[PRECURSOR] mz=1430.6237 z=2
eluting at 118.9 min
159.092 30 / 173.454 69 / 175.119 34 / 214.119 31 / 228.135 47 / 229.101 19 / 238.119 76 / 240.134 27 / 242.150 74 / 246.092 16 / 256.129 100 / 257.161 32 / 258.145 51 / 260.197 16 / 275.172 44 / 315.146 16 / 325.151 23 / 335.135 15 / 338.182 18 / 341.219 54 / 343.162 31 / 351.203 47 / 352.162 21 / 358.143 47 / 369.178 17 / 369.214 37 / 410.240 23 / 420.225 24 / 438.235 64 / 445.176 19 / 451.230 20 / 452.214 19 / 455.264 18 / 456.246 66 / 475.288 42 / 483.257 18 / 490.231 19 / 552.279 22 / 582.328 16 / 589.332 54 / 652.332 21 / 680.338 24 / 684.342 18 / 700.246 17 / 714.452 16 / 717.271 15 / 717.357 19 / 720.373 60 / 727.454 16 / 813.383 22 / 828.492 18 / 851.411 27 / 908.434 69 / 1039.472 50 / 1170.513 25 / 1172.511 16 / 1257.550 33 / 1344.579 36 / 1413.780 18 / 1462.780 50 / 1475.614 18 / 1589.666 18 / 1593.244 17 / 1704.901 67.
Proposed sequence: VNPGTLSPMEMNNMSSMMGMMNSIQK (confidence 99%)
Modified residues: none
Molecular formula: C114H194N32O39S7
Mass error: +3.6 ppm
Explained intensity: 49%
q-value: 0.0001
Protein match: Uncharacterized protein (HMPREF0397_1246, D5RDG1)
Taxon: Fusobacterium nucleatum
Order not shown by the fragments: V1-N2, P3-L6, S7-N12, S23-I24, Q25-K26
Assigned peaks: 256.129 -> PGT internal, 238.119 -> PGT-H2O internal, 908.434 -> y8, 456.246 -> PGTLS internal, 720.373 -> y6, 589.332 -> y5, 258.145 -> y2-NH3, 1039.472 -> y9, 358.143 -> PME internal, 275.172 -> y2, 475.288 -> y4, 369.214 -> PGTL internal, 1344.579 -> y12, 1257.550 -> y11, 257.161 -> y2-H2O, 214.119 -> b2, 851.411 -> y7, 1170.513 -> y10, 652.332 -> b7-NH3, 451.230 -> b5-H2O, 452.214 -> b5-NH3, 445.176 -> SPME internal, 1475.614 -> y13, 1589.666 -> y14, 582.328 -> b6, 717.271 -> PMEMNN internal

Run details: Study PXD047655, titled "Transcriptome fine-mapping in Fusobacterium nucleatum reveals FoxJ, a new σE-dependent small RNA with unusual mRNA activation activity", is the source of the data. The sample was prepared from Fusobacterium nucleatum subsp. nucleatum ATCC 23726. enzyme=trypsin. Acquired on Orbitrap Fusion with HCD.